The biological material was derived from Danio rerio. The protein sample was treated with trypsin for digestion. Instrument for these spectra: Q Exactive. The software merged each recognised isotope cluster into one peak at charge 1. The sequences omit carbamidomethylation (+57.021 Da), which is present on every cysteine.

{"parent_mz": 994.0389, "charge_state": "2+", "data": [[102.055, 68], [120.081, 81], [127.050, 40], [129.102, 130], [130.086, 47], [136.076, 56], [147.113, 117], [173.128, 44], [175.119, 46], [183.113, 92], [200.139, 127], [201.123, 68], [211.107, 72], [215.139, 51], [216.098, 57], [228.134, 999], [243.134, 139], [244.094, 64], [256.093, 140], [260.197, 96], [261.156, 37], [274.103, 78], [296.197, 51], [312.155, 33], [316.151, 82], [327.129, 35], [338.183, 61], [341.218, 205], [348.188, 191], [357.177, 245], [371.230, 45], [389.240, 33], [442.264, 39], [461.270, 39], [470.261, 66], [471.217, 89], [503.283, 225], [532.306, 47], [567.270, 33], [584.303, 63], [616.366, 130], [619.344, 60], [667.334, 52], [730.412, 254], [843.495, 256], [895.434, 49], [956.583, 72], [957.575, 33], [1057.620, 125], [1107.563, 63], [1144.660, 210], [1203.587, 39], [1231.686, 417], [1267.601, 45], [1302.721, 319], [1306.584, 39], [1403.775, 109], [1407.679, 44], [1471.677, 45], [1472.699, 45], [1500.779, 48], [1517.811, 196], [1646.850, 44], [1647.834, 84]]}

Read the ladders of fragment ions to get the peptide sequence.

The precursor at m/z 994.0389, charge 2+, has a neutral mass of 1986.063 Da.

Start at 19.018 (water plus a proton) and follow the y series from the C-terminus:
y1 147.113: +128.095 = K
y2 260.197: +113.084 = L/I
y3 389.240: +129.043 = E
y4 503.283: +114.043 = N
y5 616.366: +113.083 = L/I
y6 730.412: +114.046 = N
y7 843.495: +113.083 = L/I
y8 956.583: +113.088 = L/I
y9 1057.620: +101.037 = T
y10 1144.660: +87.040 = S
y11 1231.686: +87.026 = S
y12 1302.721: +71.035 = A
y13 1403.775: +101.054 = T
y14 1517.811: +114.036 = N
y15 1646.850: +129.039 = E
MH+ minus the last y ion: 340.22 = a gap, left open

Stepping through the b ions from the N-terminus, beginning from a proton (1.007):
b2 228.134: +227.127 = possibly A + R, or L/I + N, or Q + V (order not shown)
b3 341.218: +113.084 = L/I
b4 470.261: +129.043 = E
b5 584.303: +114.042 = N

Result: (227.127 Da)LENTASSTLLNLNELK, incomplete where a mass is shown. L is written for L/I.

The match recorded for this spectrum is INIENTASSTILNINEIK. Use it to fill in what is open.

Gap 227.127 -> IN (227.127)
Total: 1986.063 Da calculated, 1986.063 Da from the precursor.

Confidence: very strong, 99%
Ion assignments: 102.055: immonium E, 129.102: y1-H2O, 130.086: y1-NH3, 147.113: y1, 200.139: a2, 211.107: b2-NH3, 215.139: int. TI, 216.098: int. NT, 228.134: b2, 243.134: int. IE, 244.094: int. EN, 260.197: y2, 341.218: b3, 357.177: int. NIE, 371.230: y3-H2O, 389.240: y3, 442.264: a4, 470.261: b4, 471.217: int. NIEN, 503.283: y4, 567.270: b5-NH3, 584.303: b5, 616.366: y5, 667.334: b6-H2O, 730.412: y6, 843.495: y7, 956.583: y8, 1057.620: y9, 1144.660: y10, 1231.686: y11, 1302.721: y12, 1403.775: y13, 1500.779: y14-NH3, 1517.811: y14, 1646.850: y15